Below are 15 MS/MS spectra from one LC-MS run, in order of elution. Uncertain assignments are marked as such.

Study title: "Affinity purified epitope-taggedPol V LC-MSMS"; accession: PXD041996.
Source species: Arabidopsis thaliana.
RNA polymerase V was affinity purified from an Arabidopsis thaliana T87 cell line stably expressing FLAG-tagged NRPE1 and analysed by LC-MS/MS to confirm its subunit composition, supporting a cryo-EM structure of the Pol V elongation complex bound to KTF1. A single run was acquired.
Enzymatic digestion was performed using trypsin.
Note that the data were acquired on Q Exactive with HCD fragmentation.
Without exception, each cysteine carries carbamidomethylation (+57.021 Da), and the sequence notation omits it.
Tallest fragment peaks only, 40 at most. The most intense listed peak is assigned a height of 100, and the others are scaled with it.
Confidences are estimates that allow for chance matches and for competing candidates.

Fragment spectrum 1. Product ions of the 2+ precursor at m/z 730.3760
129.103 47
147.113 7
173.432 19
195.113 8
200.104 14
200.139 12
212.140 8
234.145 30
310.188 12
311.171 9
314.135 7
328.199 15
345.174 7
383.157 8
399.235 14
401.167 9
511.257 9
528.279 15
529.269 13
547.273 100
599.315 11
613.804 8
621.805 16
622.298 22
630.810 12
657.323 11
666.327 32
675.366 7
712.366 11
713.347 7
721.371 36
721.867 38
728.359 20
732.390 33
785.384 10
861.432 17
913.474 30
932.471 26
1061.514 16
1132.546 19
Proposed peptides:
* KAQAEAEGKPSESK | 99%
Modifications: none
Chemical formula: C60H102N18O24
Observed mass: 1458.737 Da
Peak assignments:
y1: 147.113
y2: 234.145
y5: 547.273
y6: 675.366
y7: 732.390
y8: 861.432
y9: 932.471
y10: 1061.514
y11: 1132.546
y12++: 630.810
y13++: 666.327
b2: 200.139
b3: 328.199
b4: 399.235
b5: 528.279
b6: 599.315
b7: 728.359
b8: 785.384
b9: 913.474
b12++: 613.804
b13++: 657.323
y1-H2O: 129.103
y3-H2O: 345.174
y12-H2O++: 621.805
y12-NH3++: 622.298
b3-H2O: 310.188
b3-NH3: 311.171
b5-NH3: 511.257
p-H2O++: 721.371
p-NH3++: 721.867
internal AQ: 200.104
internal PSE: 314.135
internal AEAE: 401.167

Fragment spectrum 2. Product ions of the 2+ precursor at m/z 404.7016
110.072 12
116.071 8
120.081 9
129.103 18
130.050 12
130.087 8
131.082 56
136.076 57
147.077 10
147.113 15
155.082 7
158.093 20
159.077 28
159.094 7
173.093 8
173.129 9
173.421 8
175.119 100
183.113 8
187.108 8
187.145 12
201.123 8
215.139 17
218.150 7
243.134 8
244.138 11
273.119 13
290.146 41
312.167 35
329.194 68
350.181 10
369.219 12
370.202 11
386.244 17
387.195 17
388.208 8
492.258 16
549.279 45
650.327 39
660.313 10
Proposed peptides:
* SATGYPGR | 98%
Modifications: none
Chemical formula: C34H53N11O12
Observed mass: 807.389 Da
Peak assignments:
y1: 175.119
y3: 329.194
y4: 492.258
y5: 549.279
y6: 650.327
b2: 159.077
y1-NH3: 158.093
y3-NH3: 312.167
a2: 131.082
internal PG: 155.082
internal AT: 173.093
Y immonium: 136.076
y1-NH3 isotope: 159.094

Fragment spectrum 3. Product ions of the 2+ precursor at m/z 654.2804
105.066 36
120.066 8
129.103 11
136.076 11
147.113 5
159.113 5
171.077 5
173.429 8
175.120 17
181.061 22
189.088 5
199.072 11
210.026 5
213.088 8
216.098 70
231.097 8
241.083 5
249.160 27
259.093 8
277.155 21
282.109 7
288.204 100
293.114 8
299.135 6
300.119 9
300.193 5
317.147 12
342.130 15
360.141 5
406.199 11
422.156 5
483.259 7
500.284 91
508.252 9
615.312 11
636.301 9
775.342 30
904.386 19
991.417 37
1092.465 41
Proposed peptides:
* SQTSECDPDLR | 99%
Modifications: only the fixed ones
Chemical formula: C50H82N16O23S
Observed mass: 1306.546 Da
Peak assignments:
y1: 175.120
y2: 288.204
y4: 500.284
y5: 615.312
y6: 775.342
y7: 904.386
y8: 991.417
y9: 1092.465
b2: 216.098
b3: 317.147
y4-NH3: 483.259
b2-NH3: 199.072
b3-H2O: 299.135
b3-NH3: 300.119
internal TS-H2O: 171.077
internal TS: 189.088
internal DP: 213.088

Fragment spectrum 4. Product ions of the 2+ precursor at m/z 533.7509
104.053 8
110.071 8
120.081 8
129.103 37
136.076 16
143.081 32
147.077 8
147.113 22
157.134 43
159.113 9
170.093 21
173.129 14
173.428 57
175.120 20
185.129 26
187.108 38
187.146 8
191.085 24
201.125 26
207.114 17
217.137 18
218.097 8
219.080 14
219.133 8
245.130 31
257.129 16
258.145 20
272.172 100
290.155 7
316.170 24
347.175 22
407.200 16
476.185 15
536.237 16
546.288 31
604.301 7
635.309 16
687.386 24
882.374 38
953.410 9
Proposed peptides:
* LASCVEMEK | 99%
Modifications: only the fixed ones
Chemical formula: C43H75N11O16S2
Observed mass: 1065.487 Da
Peak assignments:
y1: 147.113
y3: 407.200
y4: 536.237
y5: 635.309
y7: 882.374
y8: 953.410
b2: 185.129
y1-H2O: 129.103
y2-H2O: 258.145
a2: 157.134
internal SCVE: 476.185
M immonium: 104.053

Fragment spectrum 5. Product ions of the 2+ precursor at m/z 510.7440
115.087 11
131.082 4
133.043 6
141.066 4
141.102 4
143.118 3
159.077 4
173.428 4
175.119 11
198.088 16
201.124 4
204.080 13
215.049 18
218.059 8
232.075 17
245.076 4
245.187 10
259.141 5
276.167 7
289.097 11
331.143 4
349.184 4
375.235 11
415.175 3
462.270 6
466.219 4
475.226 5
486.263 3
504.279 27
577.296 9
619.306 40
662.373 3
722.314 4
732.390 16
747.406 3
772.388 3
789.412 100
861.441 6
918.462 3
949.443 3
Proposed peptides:
* ACGLDEVTR | 99%
Modifications: only the fixed ones
Chemical formula: C40H69N13O16S
Observed mass: 1019.473 Da
Peak assignments:
y1: 175.119
y2: 276.167
y3: 375.235
y4: 504.279
y5: 619.306
y6: 732.390
y7: 789.412
y8: 949.443
y8++: 475.226
b2: 232.075
b3: 289.097
y2-NH3: 259.141
y4-H2O: 486.263
y7-NH3: 772.388
y8-H2O++: 466.219
a2: 204.080
internal VT: 201.124
internal CG: 218.059
internal DE: 245.076
internal CGL: 331.143
C(cam) immonium: 133.043

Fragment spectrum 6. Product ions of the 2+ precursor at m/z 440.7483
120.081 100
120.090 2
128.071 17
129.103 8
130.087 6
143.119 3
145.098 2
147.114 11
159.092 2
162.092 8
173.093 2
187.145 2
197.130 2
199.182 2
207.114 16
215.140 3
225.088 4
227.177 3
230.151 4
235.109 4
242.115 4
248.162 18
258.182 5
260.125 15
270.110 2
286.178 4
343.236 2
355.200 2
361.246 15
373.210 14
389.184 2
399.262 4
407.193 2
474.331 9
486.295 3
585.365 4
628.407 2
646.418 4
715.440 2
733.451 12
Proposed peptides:
* EFELLTK at M+1 | 80%
Observed mass: 879.482 Da (M+1 peak)
Peak assignments:
y1: 147.114
y2: 248.162
y3: 361.246
y4: 474.331
y1-H2O: 129.103
y1-NH3: 130.087
y2-H2O: 230.151
y3-H2O: 343.236
y5-H2O: 585.365
internal LT-CO: 187.145
internal LT-H2O: 197.130
internal LL-CO: 199.182
internal LT: 215.140
internal LL: 227.177
F immonium: 120.081

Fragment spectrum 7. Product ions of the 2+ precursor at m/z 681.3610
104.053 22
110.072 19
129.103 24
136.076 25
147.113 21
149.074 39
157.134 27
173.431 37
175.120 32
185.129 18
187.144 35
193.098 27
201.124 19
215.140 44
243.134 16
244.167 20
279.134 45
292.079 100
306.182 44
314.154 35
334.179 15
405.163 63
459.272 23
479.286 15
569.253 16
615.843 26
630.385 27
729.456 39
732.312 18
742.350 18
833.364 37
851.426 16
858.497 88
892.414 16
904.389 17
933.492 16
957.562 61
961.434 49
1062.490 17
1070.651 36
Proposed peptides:
* TATHLYAAISDAK | 35%
* RDFDPTAAISLR | 20%
More than one sequence is compatible with the scan.
Observed mass: 1360.707 Da
Peak assignments, assuming the first:
y1: 147.113
y1-H2O: 129.103
y2-NH3: 201.124
y9-H2O: 933.492
H immonium: 110.072
Y immonium: 136.076

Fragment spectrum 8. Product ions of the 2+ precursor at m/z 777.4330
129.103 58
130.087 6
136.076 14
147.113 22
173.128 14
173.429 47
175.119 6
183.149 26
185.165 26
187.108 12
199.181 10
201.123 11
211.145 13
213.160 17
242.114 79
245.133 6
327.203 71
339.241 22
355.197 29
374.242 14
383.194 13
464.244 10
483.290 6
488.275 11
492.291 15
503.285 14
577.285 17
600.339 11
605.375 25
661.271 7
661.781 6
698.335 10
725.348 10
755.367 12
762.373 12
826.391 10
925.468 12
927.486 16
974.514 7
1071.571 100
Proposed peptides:
* SGPLKPGVESVEGAVK | 90%
Modifications: none
Chemical formula: C68H116N18O23
Observed mass: 1552.851 Da
Peak assignments:
y1: 147.113
y4: 374.242
y5: 503.285
y10: 974.514
y11: 1071.571
y12++: 600.339
b3: 242.114
b4: 355.197
b5: 483.290
y1-H2O: 129.103
y1-NH3: 130.087
a4: 327.203
internal PLK: 339.241
internal PGVE: 383.194

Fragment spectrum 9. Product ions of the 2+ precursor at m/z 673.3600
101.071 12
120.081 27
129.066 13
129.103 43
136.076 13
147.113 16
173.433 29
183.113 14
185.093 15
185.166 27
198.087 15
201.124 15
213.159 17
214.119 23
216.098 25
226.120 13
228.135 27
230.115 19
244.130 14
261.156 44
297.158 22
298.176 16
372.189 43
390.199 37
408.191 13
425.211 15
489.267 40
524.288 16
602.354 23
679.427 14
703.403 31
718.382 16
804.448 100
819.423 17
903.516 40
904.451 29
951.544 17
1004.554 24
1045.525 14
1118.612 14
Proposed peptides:
* QTIVADASNALSR | 65%
* VQPSSSGTVNNKK | 10%
More than one sequence is compatible with the scan.
Observed mass: 1344.705 Da
Peak assignments, assuming the first:
y7: 718.382
y9: 904.451
b2: 230.115
a1: 101.071

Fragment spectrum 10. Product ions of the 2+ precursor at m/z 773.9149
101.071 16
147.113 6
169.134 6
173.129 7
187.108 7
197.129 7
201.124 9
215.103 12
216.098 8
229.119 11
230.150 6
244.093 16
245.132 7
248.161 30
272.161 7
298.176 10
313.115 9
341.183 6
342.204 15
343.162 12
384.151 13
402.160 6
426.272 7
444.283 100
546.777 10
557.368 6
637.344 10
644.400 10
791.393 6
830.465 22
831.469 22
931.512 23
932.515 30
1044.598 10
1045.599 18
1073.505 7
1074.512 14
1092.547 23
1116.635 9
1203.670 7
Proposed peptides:
* IDIIPTQEPIHDR | 90%
Modifications: none
Chemical formula: C68H111N19O22
Observed mass: 1545.815 Da
Peak assignments:
y5: 637.344
y9: 1092.547
y9++: 546.777
b2: 229.119
b3: 342.204
a2: 201.124
Q immonium: 101.071
Another precursor seems to contribute: VDQSALTGESLPVTK/2 at m/z 772.91, with y1 147.113, b2 215.103, y2 248.161, b3 343.162, y4 444.283, y5 557.368, y6 644.400, y8 830.465, y9 931.512, y10 1044.598

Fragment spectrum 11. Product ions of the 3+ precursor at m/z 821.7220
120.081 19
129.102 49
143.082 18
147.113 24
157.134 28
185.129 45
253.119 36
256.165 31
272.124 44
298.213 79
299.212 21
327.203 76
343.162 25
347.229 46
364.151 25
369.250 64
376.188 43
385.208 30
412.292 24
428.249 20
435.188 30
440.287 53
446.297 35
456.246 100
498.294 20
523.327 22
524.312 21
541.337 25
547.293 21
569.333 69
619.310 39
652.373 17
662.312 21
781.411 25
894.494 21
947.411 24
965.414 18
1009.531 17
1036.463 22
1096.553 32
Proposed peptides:
* KGDFVDESSATTESDLEETFKK | 99%
Modifications: none
Chemical formula: C105H163N25O43
Observed mass: 2462.144 Da
Peak assignments:
y1: 147.113
y4: 523.327
y5: 652.373
y6: 781.411
y7: 894.494
y8: 1009.531
y9: 1096.553
b5: 547.293
b6: 662.312
b9: 965.414
b10: 1036.463
y1-H2O: 129.102
b9-H2O: 947.411
F immonium: 120.081

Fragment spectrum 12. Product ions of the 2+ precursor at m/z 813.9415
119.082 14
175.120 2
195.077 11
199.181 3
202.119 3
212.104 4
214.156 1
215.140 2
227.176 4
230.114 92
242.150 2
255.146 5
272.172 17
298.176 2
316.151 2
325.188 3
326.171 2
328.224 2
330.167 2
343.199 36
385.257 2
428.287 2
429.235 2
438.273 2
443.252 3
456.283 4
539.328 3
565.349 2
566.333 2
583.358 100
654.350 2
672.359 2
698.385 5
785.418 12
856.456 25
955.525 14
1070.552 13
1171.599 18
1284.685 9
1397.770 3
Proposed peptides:
* TQILTDVASDPTLPR | 99%
Modifications: none
Chemical formula: C70H119N19O25
Observed mass: 1625.868 Da
Peak assignments:
y1: 175.120
y2: 272.172
y3: 385.257
y5: 583.358
y6: 698.385
y7: 785.418
y8: 856.456
y9: 955.525
y10: 1070.552
y11: 1171.599
y12: 1284.685
y13: 1397.770
b2: 230.114
b3: 343.199
b4: 456.283
b6: 672.359
y2-NH3: 255.146
y5-H2O: 565.349
y5-NH3: 566.333
b2-H2O: 212.104
b3-H2O: 325.188
b3-NH3: 326.171
b4-H2O: 438.273
b6-H2O: 654.350
a2: 202.119
a4: 428.287
internal IL-CO: 199.181
internal QI-CO: 214.156
internal LT: 215.140
internal IL: 227.176
internal QI: 242.150
internal TDV: 316.151
internal ILT: 328.224
internal LTD: 330.167
internal LTDV: 429.235
internal ILTD: 443.252

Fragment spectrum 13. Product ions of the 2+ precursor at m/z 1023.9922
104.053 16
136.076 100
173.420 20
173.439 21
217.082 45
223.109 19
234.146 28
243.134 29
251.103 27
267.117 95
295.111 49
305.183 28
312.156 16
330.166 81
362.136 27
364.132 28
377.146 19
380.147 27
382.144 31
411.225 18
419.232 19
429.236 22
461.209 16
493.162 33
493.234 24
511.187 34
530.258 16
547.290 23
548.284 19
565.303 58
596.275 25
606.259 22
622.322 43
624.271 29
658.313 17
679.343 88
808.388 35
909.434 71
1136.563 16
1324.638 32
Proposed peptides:
* MYSELVSTNITEGGPYASK | 99%
Modifications: none
Chemical formula: C89H139N21O32S
Observed mass: 2045.970 Da
Peak assignments:
y2: 234.146
y3: 305.183
y5: 565.303
y6: 622.322
y7: 679.343
y8: 808.388
y9: 909.434
y11: 1136.563
y13: 1324.638
b2: 295.111
b3: 382.144
b4: 511.187
b5: 624.271
y5-H2O: 547.290
b3-H2O: 364.132
b5-H2O: 606.259
a2: 267.117
a5: 596.275
internal SE: 217.082
internal YS-CO: 223.109
internal EL: 243.134
internal YS: 251.103
internal SEL-H2O: 312.156
internal SEL: 330.166
internal YSE-H2O: 362.136
internal YSE: 380.147
internal SELV: 429.236
internal YSEL: 493.234
M immonium: 104.053
Y immonium: 136.076

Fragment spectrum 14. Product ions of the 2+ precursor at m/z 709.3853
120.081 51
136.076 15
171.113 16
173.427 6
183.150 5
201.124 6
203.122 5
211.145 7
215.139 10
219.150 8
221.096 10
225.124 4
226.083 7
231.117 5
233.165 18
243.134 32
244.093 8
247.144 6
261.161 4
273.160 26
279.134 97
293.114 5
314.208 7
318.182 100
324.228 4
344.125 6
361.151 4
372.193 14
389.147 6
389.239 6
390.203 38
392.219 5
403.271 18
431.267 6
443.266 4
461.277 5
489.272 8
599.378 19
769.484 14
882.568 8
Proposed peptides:
* ENYELGLPIIEK | 90%
Modifications: none
Chemical formula: C65H104N14O21
Observed mass: 1416.756 Da
Peak assignments:
y3: 389.239
y5: 599.378
y7: 769.484
y8: 882.568
b2: 244.093
b2-H2O: 226.083
b3-H2O: 389.147
Y immonium: 136.076

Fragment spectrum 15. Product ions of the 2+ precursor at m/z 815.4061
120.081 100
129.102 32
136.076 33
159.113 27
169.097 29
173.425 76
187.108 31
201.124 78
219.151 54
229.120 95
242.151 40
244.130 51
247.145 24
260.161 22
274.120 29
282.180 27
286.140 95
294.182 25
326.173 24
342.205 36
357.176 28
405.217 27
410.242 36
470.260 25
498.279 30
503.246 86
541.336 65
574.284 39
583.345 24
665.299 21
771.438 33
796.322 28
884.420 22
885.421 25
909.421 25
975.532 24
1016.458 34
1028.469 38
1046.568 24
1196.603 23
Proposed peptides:
* SVGVSAISGAGMDGFFK | 90%
Modifications: none
Chemical formula: C72H112N18O23S
Observed mass: 1628.798 Da
Peak assignments:
y2: 294.182
y10: 1016.458
b2: 187.108
b3: 244.130
y1-H2O: 129.102
b2-H2O: 169.097
a2: 159.113
F immonium: 120.081